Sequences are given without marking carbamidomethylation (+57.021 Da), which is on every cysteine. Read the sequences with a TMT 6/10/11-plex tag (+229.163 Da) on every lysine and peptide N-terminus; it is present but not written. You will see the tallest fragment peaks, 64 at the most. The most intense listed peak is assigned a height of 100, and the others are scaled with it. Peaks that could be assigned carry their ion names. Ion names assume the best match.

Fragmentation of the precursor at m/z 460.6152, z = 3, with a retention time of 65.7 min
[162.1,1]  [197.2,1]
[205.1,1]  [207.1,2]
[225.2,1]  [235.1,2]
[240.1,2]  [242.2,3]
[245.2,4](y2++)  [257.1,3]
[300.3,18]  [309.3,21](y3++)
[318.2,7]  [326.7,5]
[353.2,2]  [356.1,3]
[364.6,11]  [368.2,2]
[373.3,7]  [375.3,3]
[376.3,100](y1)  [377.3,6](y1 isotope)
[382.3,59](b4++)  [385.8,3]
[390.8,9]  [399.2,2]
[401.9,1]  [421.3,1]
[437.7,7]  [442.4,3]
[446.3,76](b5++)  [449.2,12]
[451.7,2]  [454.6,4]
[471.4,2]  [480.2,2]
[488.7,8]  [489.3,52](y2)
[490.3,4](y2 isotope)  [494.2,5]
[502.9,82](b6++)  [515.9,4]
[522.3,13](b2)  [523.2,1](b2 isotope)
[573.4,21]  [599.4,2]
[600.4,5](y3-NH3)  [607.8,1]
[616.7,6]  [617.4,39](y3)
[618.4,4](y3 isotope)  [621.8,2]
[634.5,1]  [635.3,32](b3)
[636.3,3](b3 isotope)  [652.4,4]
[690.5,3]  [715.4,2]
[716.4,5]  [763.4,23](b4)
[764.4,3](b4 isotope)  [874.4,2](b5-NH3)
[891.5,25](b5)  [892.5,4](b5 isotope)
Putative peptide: YELQQIK
Estimated probability: 65%
Other possibilities: YEIQQLK 35%
The sequence fits with Ile and with Leu.

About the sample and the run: Organism of origin: Homo sapiens. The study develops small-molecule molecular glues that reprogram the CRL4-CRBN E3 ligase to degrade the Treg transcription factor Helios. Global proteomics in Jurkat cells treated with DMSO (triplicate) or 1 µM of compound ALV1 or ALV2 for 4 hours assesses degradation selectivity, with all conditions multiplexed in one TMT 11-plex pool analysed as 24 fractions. Experimental condition: run type: fraction series; strain: Jurkat; material: cells; health: T-cell acute lymphoblastic leukemia cell line; time: 4 hours; tmt channels: vehicle (DMSO) x3, ALV1 1 µM, ALV2 1 µM; fraction: 3. The proteins had been digested by trypsin. The instrument in this experiment was Orbitrap Fusion Lumos; ions were fragmented by CID. MS2 resolution: low (0.5 m/z tolerance).